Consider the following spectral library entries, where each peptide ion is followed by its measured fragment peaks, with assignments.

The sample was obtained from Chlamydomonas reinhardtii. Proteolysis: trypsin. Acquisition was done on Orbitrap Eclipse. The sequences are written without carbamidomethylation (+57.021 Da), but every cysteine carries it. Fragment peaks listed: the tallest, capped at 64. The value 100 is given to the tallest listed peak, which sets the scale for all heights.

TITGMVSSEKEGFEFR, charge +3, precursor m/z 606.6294
159.076 2 internal-TG
175.119 2 y1
181.513 2
181.518 8
187.144 84 a2
188.142 1
189.069 1 internal-GM
203.121 1
215.139 22 b2
245.095 2
258.145 1 internal-EK
290.117 8 internal-TGM
316.187 2 b3
322.187 9 y2
328.179 2
355.198 1 b4-H2O
361.191 1
439.706 2
558.299 1
598.299 1 y4
599.302 1
600.961 11
608.286 4 y10++
608.788 6
618.327 2
655.320 6 y5
655.353 4
657.820 3 y11++
658.322 9
723.842 4
724.343 4
751.851 4 y13++
752.352 17
771.935 1
780.929 1
781.429 3
784.362 5 y6
793.871 4
802.375 15 y14++
802.876 100
859.418 1
907.506 1
912.459 2 y7
913.461 5
949.432 1
1041.499 2 y8
1128.531 2 y9
1129.535 5
1198.561 1
1215.563 6 y10
1216.566 13
1283.567 1
1284.568 1
1315.632 4
P(correct): 99%

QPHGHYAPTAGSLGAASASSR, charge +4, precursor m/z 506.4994
159.076 11 internal-AS
175.119 8 y1
181.516 55
226.118 6 b2
245.124 16 y2-NH3
280.643 8 y6-H2O++
289.648 16 y6++
316.161 10 y7-H2O++
332.156 8 y3-NH3
349.183 67 y3
353.677 9 y8++
387.177 10 b7-H2O++
387.670 11 b7-NH3++
396.187 10 b7++
414.199 9 internal-PTAGS
420.220 85 y4
433.879 12
458.890 15 b14+++
464.216 6
477.223 10
477.715 8
481.217 8
487.221 6
489.241 14 y5-H2O
490.224 10 y5-NH3
501.992 12 precursor-H2O++++
512.740 8
513.234 11
521.747 10 b10-H2O++
529.589 10
530.753 10 b10++
539.248 6 b5-H2O
540.232 16 b5-NH3
550.257 13 b11-H2O++
550.752 17 b11-NH3++
559.263 8 b11++
560.278 15 y6-H2O
578.289 100 y6
580.268 13
584.768 33
585.262 33
593.773 60 b12-H2O++
602.779 34 b12++
603.280 34 b12++ isotope
641.803 10
649.326 25 y7
650.317 7 b13-H2O++
650.811 9 b13-NH3++
659.320 6 b13++
669.821 6
670.816 7
678.825 37 b14-H2O++
687.831 47 b14++
688.333 48 y8-H2O
702.311 7 b6-H2O
703.294 11 b6-NH3
706.348 80 y8
714.344 14 b15-H2O++
714.836 9 b15-NH3++
723.349 19 b15++
723.850 20 b15++ isotope
773.347 15 b7-H2O
774.332 32 b7-NH3
791.358 13 b7
P(correct): 99%

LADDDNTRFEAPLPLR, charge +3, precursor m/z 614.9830
152.859 1
153.944 1
157.133 21 a2
167.896 1
172.870 1
175.119 4 y1
181.514 8
181.519 12
182.157 1
183.149 2 internal-PL-CO
183.382 1
185.128 18 b2
185.938 2
193.364 1
210.267 1
211.144 2 internal-PL
240.557 1
257.138 2
298.201 5 y5++
300.155 6 b3
333.719 2 y6++
355.877 2
368.230 2 y3-NH3
385.256 5 y3
521.042 3
524.534 1
529.287 8
529.537 4
549.825 3 y9++
572.329 2
589.260 4 b10++
595.393 17 y5
600.852 2
609.313 2 precursor-NH3+++
610.557 2
610.782 2
624.779 6 b11++
657.370 11 y11++
666.430 9 y6
714.883 15 y12++
772.397 18 y13++
772.460 2
791.900 2
795.473 2 y7
820.906 3 y14-H2O++
821.400 3 y14-NH3++
829.910 100 y14++
856.423 5 y15-H2O++
865.429 66 y15++
865.477 3
943.546 2
961.773 2
993.393 3
997.433 2
1064.428 3
1248.542 2 b11
1492.743 2
1635.143 2
1730.928 2
P(correct): 99%